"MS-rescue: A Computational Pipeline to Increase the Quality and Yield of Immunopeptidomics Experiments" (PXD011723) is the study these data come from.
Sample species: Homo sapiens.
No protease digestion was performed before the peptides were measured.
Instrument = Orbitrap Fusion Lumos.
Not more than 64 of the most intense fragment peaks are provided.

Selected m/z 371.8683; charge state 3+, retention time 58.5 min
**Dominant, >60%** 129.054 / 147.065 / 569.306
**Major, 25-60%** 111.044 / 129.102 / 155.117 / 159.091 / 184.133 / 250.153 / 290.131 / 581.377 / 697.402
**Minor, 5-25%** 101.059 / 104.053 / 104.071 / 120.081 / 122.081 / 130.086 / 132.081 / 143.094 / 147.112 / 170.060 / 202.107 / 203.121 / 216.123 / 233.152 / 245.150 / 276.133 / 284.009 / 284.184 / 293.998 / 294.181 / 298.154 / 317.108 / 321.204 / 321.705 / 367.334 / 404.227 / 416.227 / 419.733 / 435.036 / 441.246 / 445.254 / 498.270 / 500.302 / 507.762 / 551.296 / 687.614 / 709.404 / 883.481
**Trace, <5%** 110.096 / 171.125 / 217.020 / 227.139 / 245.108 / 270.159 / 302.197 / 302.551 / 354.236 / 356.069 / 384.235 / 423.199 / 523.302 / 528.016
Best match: VMWKAGFFK
Confidence: 0.99
Modified residues: none | Molecular formula: C56H80N12O10S | Explained intensity: 33% | Bonds covered: 8 of 8 | Protein: Integrin alpha-4 (ITGA4, P13612) | Residues: 998-1006 | Precursor neutral mass: 1112.583 Da | Order taken from the database: none
Ions assigned: 147.112 (y1); 294.181 (y2); 441.246 (y3); 498.270 (y4); 569.306 (y5); 697.402 (y6); 883.481 (y7); 507.762 (y8 2+); 129.102 (y1-H2O); 130.086 (y1-NH3); 203.121 (a2); 276.133 (int. AGF); 404.227 (int. KAGF); 423.199 (int. AGFF); 104.053 (Imm-M); 120.081 (Imm-F); 159.091 (Imm-W)